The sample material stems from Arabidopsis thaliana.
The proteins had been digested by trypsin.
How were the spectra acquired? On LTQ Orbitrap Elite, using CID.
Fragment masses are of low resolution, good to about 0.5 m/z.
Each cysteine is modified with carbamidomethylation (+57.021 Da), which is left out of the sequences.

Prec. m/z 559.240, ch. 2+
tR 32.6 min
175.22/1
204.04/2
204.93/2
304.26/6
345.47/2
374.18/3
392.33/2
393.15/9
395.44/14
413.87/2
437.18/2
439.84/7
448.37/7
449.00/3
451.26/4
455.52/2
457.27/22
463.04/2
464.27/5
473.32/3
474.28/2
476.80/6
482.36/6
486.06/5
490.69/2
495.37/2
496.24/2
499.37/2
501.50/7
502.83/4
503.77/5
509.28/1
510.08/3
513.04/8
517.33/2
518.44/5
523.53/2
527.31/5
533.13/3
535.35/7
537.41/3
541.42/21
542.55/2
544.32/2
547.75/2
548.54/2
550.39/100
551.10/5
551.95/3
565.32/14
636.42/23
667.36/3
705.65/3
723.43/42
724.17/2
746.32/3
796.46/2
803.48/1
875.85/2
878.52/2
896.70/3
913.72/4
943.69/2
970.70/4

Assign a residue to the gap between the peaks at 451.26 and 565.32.
The interval measures 114.06 and matches asparagine (N), residue mass 114.04.

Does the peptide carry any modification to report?
Yes. Modification list: oxidation to kynurenine on W3 and oxidation on M7.

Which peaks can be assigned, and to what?
* 175.22 = y1
* 304.26 = y2
* 395.44 = b3
* 451.26 = y3
* 457.27 = y7++
* 464.27 = b4-H2O
* 482.36 = b4
* 535.35 = b5-H2O
* 550.39 = precursor-H2O++
* 565.32 = y4
* 636.42 = y5
* 667.36 = b6
* 723.43 = y6
* 796.46 = b7-H2O

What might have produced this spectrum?
FGW[+3.9949]SANM[+15.9949]ER (0.90)